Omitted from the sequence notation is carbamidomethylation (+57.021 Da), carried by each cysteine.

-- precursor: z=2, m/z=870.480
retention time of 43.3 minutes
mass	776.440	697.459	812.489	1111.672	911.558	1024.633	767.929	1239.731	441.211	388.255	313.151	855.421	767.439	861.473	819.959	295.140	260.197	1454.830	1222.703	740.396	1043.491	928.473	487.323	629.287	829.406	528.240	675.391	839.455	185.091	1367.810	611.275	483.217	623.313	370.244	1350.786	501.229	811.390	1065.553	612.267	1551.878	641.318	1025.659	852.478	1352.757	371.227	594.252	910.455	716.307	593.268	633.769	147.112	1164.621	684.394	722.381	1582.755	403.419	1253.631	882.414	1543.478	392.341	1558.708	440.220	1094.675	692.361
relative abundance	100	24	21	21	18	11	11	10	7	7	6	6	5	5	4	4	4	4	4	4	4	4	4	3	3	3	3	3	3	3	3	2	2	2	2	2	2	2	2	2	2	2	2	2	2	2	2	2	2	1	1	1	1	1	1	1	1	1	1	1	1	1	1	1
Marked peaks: y1 +K (147.112), y2 +L (260.197), y3 +Q (388.255), y4 +V (487.323), y6 +PI (697.459), y7 +D (812.489), y8 +V (911.558), y9 +L (1024.633), y10 +S (1111.672), y11 +Q (1239.731), y12 +Q (1367.810), y12²⁺ (684.394), y13 +S (1454.830), y14 +P (1551.878), y14²⁺ (776.440), y15²⁺ +S (819.959), b5 (501.229), b6 +Q (629.287), b8 +SL (829.406), b9 +V (928.473), b10 +D (1043.491), b12 +PI (1253.631), y3-H2O (370.244), y3-NH3 (371.227), y11-NH3 (1222.703), y12-H2O²⁺ (675.391), y14-H2O²⁺ (767.439), y14-NH3²⁺ (767.929), b5-H2O (483.217), b6-H2O (611.275), b6-NH3 (612.267), b8-H2O (811.390), b9-H2O (910.455), prec-H2O²⁺ (861.473), internal-SP (185.091), internal-PSQ-H2O (295.140), internal-PSQ (313.151), internal-PSQQ (441.211), internal-PSQQS (528.240)
Likeliest peptide: TSPSQQSLVDPIVQLK [almost certain]
Monoisotopic mass: 1738.9465 Da
Neutral mass: 1738.945 Da
Residues the ladder does not order: P11-I12

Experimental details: Recorded for this sample: run type: standard. Fragmentation was done with HCD. These are synthetic peptides, not a digest.